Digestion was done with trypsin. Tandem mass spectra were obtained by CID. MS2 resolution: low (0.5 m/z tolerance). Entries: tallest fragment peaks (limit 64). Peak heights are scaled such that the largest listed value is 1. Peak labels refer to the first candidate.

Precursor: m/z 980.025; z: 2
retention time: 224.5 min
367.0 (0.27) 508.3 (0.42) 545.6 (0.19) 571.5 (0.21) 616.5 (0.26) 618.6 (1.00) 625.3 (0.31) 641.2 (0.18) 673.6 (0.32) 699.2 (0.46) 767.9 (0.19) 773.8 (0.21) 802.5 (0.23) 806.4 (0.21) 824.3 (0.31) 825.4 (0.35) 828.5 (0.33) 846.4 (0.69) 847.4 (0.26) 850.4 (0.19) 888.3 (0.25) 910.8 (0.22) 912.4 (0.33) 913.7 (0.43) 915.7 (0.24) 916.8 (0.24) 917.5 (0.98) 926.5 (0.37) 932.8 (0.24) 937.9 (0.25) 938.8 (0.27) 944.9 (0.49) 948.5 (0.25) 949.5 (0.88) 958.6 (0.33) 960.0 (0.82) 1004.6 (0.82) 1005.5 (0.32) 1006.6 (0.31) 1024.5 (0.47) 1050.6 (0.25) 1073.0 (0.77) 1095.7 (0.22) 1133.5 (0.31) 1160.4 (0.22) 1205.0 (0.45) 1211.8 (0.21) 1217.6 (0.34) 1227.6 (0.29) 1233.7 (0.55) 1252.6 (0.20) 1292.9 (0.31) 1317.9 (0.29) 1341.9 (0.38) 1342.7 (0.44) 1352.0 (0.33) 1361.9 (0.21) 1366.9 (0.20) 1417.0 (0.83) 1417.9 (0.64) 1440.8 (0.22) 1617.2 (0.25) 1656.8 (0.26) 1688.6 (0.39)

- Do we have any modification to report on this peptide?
  No, there is none to report.

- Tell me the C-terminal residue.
  Arginine (R).

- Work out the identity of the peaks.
  - 618.6: y6
- 846.4: y8
- 847.4: y8 M+1
- 917.5: y9
- 938.8: b9-NH3
- 1004.6: y10
- 1005.5: y10 M+1
- 1095.7: b11-H2O
- 1205.0: y12
- 1211.8: b12-NH3
- 1317.9: y13
- 1341.9: b13
- 1417.0: y14
- 1417.9: y14 M+1
- 1617.2: y16
- 1656.8: b16

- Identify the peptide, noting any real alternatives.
  LDNTVVLSISADLPFAAGR
Probability correct: 99%

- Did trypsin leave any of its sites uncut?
  Missed cleavages: none.